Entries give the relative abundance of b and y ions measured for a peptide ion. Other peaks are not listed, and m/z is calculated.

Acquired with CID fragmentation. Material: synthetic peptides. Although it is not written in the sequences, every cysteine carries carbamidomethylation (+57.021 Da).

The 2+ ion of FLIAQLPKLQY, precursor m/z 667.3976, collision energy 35
-----
- 261.160 ... 23 "b2"
- 310.140 ... 5 "y2"
- 324.689 ... 1 "y5²⁺"
- 374.244 ... 17 "b3"
- 381.231 ... 1 "y6²⁺"
- 423.224 ... 2 "y3"
- 445.261 ... 15 "y7²⁺"
- 445.281 ... 15 "b4"
- 456.289 ... 1 "b8²⁺"
- 480.779 ... 1 "y8²⁺"
- 512.831 ... 4 "b9²⁺"
- 537.321 ... 8 "y9²⁺"
- 551.319 ... 4 "y4"
- 573.340 ... 25 "b5"
- 576.861 ... 79 "b10²⁺"
- 593.863 ... 1 "y10²⁺"
- 648.372 ... 100 "y5"
- 686.424 ... 54 "b6"
- 761.456 ... 39 "y6"
- 783.476 ... 3 "b7"
- 889.514 ... 22 "y7"
- 911.571 ... 4 "b8"
- 960.551 ... 33 "y8"
- 1024.655 ... 19 "b9"
- 1073.635 ... 15 "y9"
- 1152.714 ... 10 "b10"
- 1186.719 ... 1 "y10"
-----

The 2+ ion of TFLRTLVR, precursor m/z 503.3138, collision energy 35
-----
- 175.119 ... 48 "y1"
- 249.123 ... 21 "b2"
- 274.187 ... 6 "y2"
- 310.182 ... 2 "b5²⁺"
- 322.714 ... 3 "y5²⁺"
- 362.207 ... 4 "b3"
- 366.724 ... 4 "b6²⁺"
- 379.256 ... 13 "y6²⁺"
- 387.271 ... 8 "y3"
- 416.258 ... 2 "b7²⁺"
- 452.790 ... 13 "y7²⁺"
- 488.319 ... 43 "y4"
- 518.309 ... 10 "b4"
- 619.356 ... 5 "b5"
- 644.420 ... 3 "y5"
- 732.440 ... 25 "b6"
- 757.504 ... 2 "y6"
- 831.509 ... 100 "b7"
- 904.573 ... 1 "y7"
-----

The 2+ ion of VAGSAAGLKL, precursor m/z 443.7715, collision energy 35
-----
- 132.102 ... 5 "y1"
- 171.113 ... 28 "b2"
- 228.134 ... 3 "b3"
- 251.173 ... 1 "y5²⁺"
- 260.197 ... 39 "y2"
- 315.166 ... 4 "b4"
- 330.208 ... 1 "y7²⁺"
- 358.719 ... 6 "y8²⁺"
- 373.281 ... 2 "y3"
- 378.224 ... 24 "b9²⁺"
- 386.203 ... 15 "b5"
- 394.237 ... 3 "y9²⁺"
- 430.302 ... 16 "y4"
- 457.241 ... 6 "b6"
- 501.340 ... 24 "y5"
- 514.262 ... 2 "b7"
- 572.377 ... 10 "y6"
- 627.346 ... 40 "b8"
- 659.409 ... 6 "y7"
- 716.430 ... 100 "y8"
- 755.441 ... 29 "b9"
- 787.467 ... 18 "y9"
-----

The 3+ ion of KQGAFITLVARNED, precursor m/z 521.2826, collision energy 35
-----
- 193.113 ... 1 "b4²⁺"
- 257.161 ... 1 "b2"
- 263.087 ... 3 "y2"
- 267.119 ... 1 "y4²⁺"
- 302.638 ... 3 "y5²⁺"
- 314.182 ... 1 "b3"
- 323.190 ... 2 "b6²⁺"
- 352.172 ... 25 "y6²⁺"
- 373.713 ... 14 "b7²⁺"
- 377.130 ... 9 "y3"
- 385.219 ... 6 "b4"
- 408.714 ... 16 "y7²⁺"
- 430.255 ... 40 "b8²⁺"
- 459.238 ... 17 "y8²⁺"
- 479.790 ... 78 "b9²⁺"
- 515.308 ... 6 "b10²⁺"
- 532.288 ... 6 "b5"
- 533.231 ... 33 "y4"
- 589.314 ... 3 "y10²⁺"
- 593.359 ... 33 "b11²⁺"
- 604.269 ... 100 "y5"
- 645.372 ... 19 "b6"
- 650.380 ... 29 "b12²⁺"
- 653.344 ... 1 "y12²⁺"
- 703.337 ... 69 "y6"
- 714.902 ... 89 "b13²⁺"
- 746.420 ... 21 "b7"
- 816.421 ... 9 "y7"
- 859.504 ... 23 "b8"
- 917.469 ... 3 "y8"
- 958.572 ... 2 "b9"
- 1030.553 ... 1 "y9"
-----

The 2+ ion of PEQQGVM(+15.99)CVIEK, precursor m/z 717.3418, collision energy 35
-----
- 227.103 ... 11 "b2"
- 276.155 ... 10 "y2"
- 355.161 ... 27 "b3"
- 389.239 ... 28 "y3"
- 447.725 ... 1 "y7²⁺"
- 476.236 ... 2 "y8²⁺"
- 483.220 ... 25 "b4"
- 488.308 ... 6 "y4"
- 540.241 ... 8 "b5"
- 540.265 ... 8 "y9²⁺"
- 604.294 ... 21 "y10²⁺"
- 639.310 ... 28 "b6"
- 648.339 ... 20 "y5"
- 668.815 ... 4 "y11²⁺"
- 786.345 ... 12 "b7"
- 795.374 ... 50 "y6"
- 894.442 ... 11 "y7"
- 946.376 ... 4 "b8"
- 951.464 ... 100 "y8"
- 1045.444 ... 20 "b9"
- 1079.522 ... 34 "y9"
- 1158.528 ... 27 "b10"
- 1207.581 ... 20 "y10"
- 1287.571 ... 18 "b11"
- 1336.624 ... 5 "y11"
-----

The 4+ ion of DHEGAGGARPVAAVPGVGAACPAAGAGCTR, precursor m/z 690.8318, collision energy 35
-----
- 218.602 ... 1 "y3²⁺"
- 220.082 ... 1 "b4²⁺"
- 247.113 ... 1 "y4²⁺"
- 253.093 ... 1 "b2"
- 255.601 ... 1 "b5²⁺"
- 276.167 ... 2 "y2"
- 284.112 ... 1 "b6²⁺"
- 284.463 ... 1 "b9³⁺"
- 311.142 ... 3 "y6²⁺"
- 312.622 ... 1 "b7²⁺"
- 348.141 ... 1 "b8²⁺"
- 373.516 ... 1 "b12³⁺"
- 382.136 ... 3 "b3"
- 382.179 ... 3 "y8²⁺"
- 426.191 ... 1 "b9²⁺"
- 430.706 ... 29 "y9²⁺"
- 436.197 ... 5 "y3"
- 439.157 ... 1 "b4"
- 462.569 ... 1 "b15³⁺"
- 481.576 ... 2 "b16³⁺"
- 493.219 ... 22 "y4"
- 510.721 ... 22 "y10²⁺"
- 524.252 ... 1 "b11²⁺"
- 533.606 ... 25 "b18³⁺"
- 546.240 ... 5 "y11²⁺"
- 557.285 ... 77 "b19³⁺"
- 564.256 ... 7 "y5"
- 567.216 ... 1 "b6"
- 580.964 ... 100 "b20³⁺"
- 581.758 ... 39 "y12²⁺"
- 595.289 ... 7 "b13²⁺"
- 610.269 ... 4 "y13²⁺"
- 621.277 ... 38 "y6"
- 624.237 ... 2 "b7"
- 644.823 ... 71 "b14²⁺"
- 659.803 ... 3 "y14²⁺"
- 693.350 ... 1 "b15²⁺"
- 695.274 ... 1 "b8"
- 721.860 ... 6 "b16²⁺"
- 736.840 ... 5 "y16²⁺"
- 751.044 ... 2 "y25³⁺"
- 763.352 ... 4 "y8"
- 771.395 ... 20 "b17²⁺"
- 786.375 ... 1 "y17²⁺"
- 793.730 ... 1 "y27³⁺"
- 799.905 ... 20 "b18²⁺"
- 835.424 ... 25 "b19²⁺"
- 836.745 ... 9 "y28³⁺"
- 851.375 ... 1 "b9"
- 857.412 ... 2 "y19²⁺"
- 860.404 ... 74 "y9"
- 862.736 ... 16 "b29³⁺"
- 870.942 ... 57 "b20²⁺"
- 882.431 ... 1 "y29³⁺"
- 906.946 ... 3 "y20²⁺"
- 948.428 ... 1 "b10"
- 950.958 ... 70 "b21²⁺"
- 955.472 ... 1 "y21²⁺"
- 999.484 ... 1 "b22²⁺"
- 1020.435 ... 18 "y10"
- 1035.003 ... 2 "b23²⁺"
- 1047.497 ... 1 "b11"
- 1070.521 ... 1 "b24²⁺"
- 1091.472 ... 3 "y11"
- 1097.552 ... 1 "y24²⁺"
- 1099.032 ... 2 "b25²⁺"
- 1118.534 ... 1 "b12"
- 1134.551 ... 1 "b26²⁺"
- 1161.581 ... 1 "y26²⁺"
- 1162.509 ... 1 "y12"
- 1163.061 ... 1 "b27²⁺"
- 1189.571 ... 1 "b13"
- 1219.531 ... 1 "y13"
- 1254.613 ... 1 "y28²⁺"
- 1288.639 ... 3 "b14"
- 1375.620 ... 1 "y15"
- 1541.782 ... 1 "b17"
- 1598.803 ... 1 "b18"
-----

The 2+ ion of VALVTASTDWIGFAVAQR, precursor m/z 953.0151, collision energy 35
-----
- 284.197 ... 1 "b3"
- 303.178 ... 3 "y2"
- 374.215 ... 23 "y3"
- 383.265 ... 2 "b4"
- 473.283 ... 18 "y4"
- 484.313 ... 2 "b5"
- 524.290 ... 1 "y9²⁺"
- 544.320 ... 27 "y5"
- 555.350 ... 8 "b6"
- 632.328 ... 1 "y11²⁺"
- 642.382 ... 3 "b7"
- 691.389 ... 21 "y6"
- 711.362 ... 1 "y13²⁺"
- 743.430 ... 3 "b8"
- 748.410 ... 100 "y7"
- 761.886 ... 2 "y14²⁺"
- 811.420 ... 5 "y15²⁺"
- 858.457 ... 13 "b9"
- 861.494 ... 29 "y8"
- 867.962 ... 4 "y16²⁺"
- 903.481 ... 2 "y17²⁺"
- 1044.536 ... 17 "b10"
- 1047.573 ... 21 "y9"
- 1157.620 ... 44 "b11"
- 1162.600 ... 23 "y10"
- 1214.642 ... 12 "b12"
- 1263.648 ... 15 "y11"
- 1350.680 ... 27 "y12"
- 1361.710 ... 16 "b13"
- 1421.717 ... 10 "y13"
- 1432.747 ... 17 "b14"
- 1522.765 ... 12 "y14"
- 1531.816 ... 28 "b15"
- 1602.853 ... 6 "b16"
- 1621.833 ... 1 "y15"
- 1730.911 ... 5 "b17"
- 1734.917 ... 1 "y16"
- 1805.954 ... 1 "y17"
-----

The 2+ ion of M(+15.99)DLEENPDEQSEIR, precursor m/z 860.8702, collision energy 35
-----
- 263.070 ... 3 "b2"
- 288.203 ... 5 "y2"
- 376.154 ... 13 "b3"
- 417.246 ... 3 "y3"
- 487.233 ... 3 "y8²⁺"
- 504.278 ... 12 "y4"
- 505.196 ... 14 "b4"
- 544.254 ... 1 "y9²⁺"
- 608.776 ... 1 "y10²⁺"
- 632.336 ... 13 "y5"
- 634.239 ... 15 "b5"
- 673.297 ... 1 "y11²⁺"
- 748.282 ... 27 "b6"
- 761.379 ... 9 "y6"
- 787.352 ... 1 "y13²⁺"
- 845.335 ... 1 "b7"
- 876.406 ... 5 "y7"
- 960.362 ... 4 "b8"
- 973.458 ... 100 "y8"
- 1087.501 ... 47 "y9"
- 1089.404 ... 7 "b9"
- 1216.544 ... 25 "y10"
- 1217.463 ... 18 "b10"
- 1304.495 ... 2 "b11"
- 1345.587 ... 16 "y11"
- 1433.537 ... 3 "b12"
- 1458.671 ... 3 "y12"
- 1546.621 ... 5 "b13"
- 1573.698 ... 1 "y13"
-----

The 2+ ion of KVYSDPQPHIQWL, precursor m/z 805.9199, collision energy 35
-----
- 228.171 ... 1 "b2"
- 318.181 ... 5 "y2"
- 391.234 ... 4 "b3"
- 397.221 ... 1 "y6²⁺"
- 446.240 ... 5 "y3"
- 458.232 ... 1 "b8²⁺"
- 461.251 ... 1 "y7²⁺"
- 478.266 ... 3 "b4"
- 509.777 ... 1 "y8²⁺"
- 526.762 ... 4 "b9²⁺"
- 559.324 ... 3 "y4"
- 567.291 ... 1 "y9²⁺"
- 583.304 ... 5 "b10²⁺"
- 593.293 ... 95 "b5"
- 647.333 ... 54 "b11²⁺"
- 690.346 ... 2 "b6"
- 692.338 ... 4 "y11²⁺"
- 696.383 ... 3 "y5"
- 740.373 ... 75 "b12²⁺"
- 741.872 ... 20 "y12²⁺"
- 793.436 ... 49 "y6"
- 818.404 ... 32 "b7"
- 915.457 ... 2 "b8"
- 921.494 ... 1 "y7"
- 1018.547 ... 100 "y8"
- 1052.516 ... 13 "b9"
- 1133.574 ... 7 "y9"
- 1165.600 ... 38 "b10"
- 1220.606 ... 8 "y10"
- 1293.659 ... 9 "b11"
- 1383.669 ... 13 "y11"
- 1482.738 ... 5 "y12"
-----